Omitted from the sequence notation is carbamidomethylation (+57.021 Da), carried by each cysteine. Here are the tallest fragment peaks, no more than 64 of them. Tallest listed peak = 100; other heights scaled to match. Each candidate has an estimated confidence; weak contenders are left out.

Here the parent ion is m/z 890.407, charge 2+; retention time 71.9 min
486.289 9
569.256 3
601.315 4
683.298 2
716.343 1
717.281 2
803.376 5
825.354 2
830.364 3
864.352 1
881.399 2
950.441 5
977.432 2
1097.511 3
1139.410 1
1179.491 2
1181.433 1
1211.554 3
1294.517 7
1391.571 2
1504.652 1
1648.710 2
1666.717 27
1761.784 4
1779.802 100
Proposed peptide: IPDDQNFFSDDPLEK
Confidence in the match: 0.99
Modified residues: none
Bonds covered: 10 of 14
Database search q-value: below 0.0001
Measured neutral mass: 1778.799 Da
Order not shown by the fragments: P2-Q5, E14-K15
Explained peaks:
486.29  y4
601.32  y5
716.34  y6
803.38  y7
950.44  y8
1097.51  y9
1211.55  y10
1666.72  y14
569.26  b5
683.30  b6
830.36  b7
977.43  b8
1179.49  b10
1294.52  b11
1391.57  b12
1504.65  b13
1648.71  y14-H2O
825.35  y14-NH3 2+
881.40  prec-H2O 2+
1779.80  prec
717.28  internal-PDDQNF

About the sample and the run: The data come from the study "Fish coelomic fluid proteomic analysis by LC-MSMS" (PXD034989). Digest: trypsin. Run on timsTOF Pro.